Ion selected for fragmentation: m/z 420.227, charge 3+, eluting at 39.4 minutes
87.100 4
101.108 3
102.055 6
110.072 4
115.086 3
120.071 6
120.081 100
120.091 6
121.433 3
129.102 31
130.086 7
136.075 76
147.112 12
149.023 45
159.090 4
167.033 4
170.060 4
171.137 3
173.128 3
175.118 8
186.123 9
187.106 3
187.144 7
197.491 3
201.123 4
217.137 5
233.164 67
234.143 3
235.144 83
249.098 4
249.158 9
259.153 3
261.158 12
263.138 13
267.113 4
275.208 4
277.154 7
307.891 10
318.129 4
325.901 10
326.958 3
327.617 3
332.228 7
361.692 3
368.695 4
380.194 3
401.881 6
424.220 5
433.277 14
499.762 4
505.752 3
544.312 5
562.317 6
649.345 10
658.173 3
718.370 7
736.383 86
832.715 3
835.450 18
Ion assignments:
m/z 101.108: immonium K
m/z 102.055: immonium E
m/z 120.081: immonium F
m/z 129.102: y1-H2O
m/z 130.086: y1-NH3
m/z 136.075: immonium Y
m/z 147.112: y1
m/z 186.123: internal-GK
m/z 187.106: internal-VS
m/z 233.164: a2
m/z 235.144: internal-YV-CO
m/z 249.158: internal-IY-CO
m/z 261.158: b2
m/z 263.138: internal-YV
m/z 275.208: y2
m/z 277.154: internal-IY
m/z 318.129: internal-SET
m/z 332.228: y3
m/z 368.695: y7²⁺
m/z 424.220: b3
m/z 433.277: y4
m/z 499.762: y9²⁺
m/z 544.312: y5-H2O
m/z 562.317: y5
m/z 649.345: y6
m/z 718.370: y7-H2O
m/z 736.383: y7
m/z 835.450: y8
Peptide matches:
- FIYVSSETGKK (99%)
Modified residues: none; Explained intensity: 77%; Protein match: Putative NAD(P)H nitroreductase (BATR1942_01805, A0ABN3Z857); Residues: 57-67; Species: Bacillus atrophaeus; Neutral mass: 1257.659 Da

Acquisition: Sample source (organism): Bacillus atrophaeus ATCC 9372. Sample conditions: strain: ATCC 9372; material: spores; extract: SDS-PAGE single band, trypsin digest. The digestion used trypsin. Data were collected on Q Exactive HF.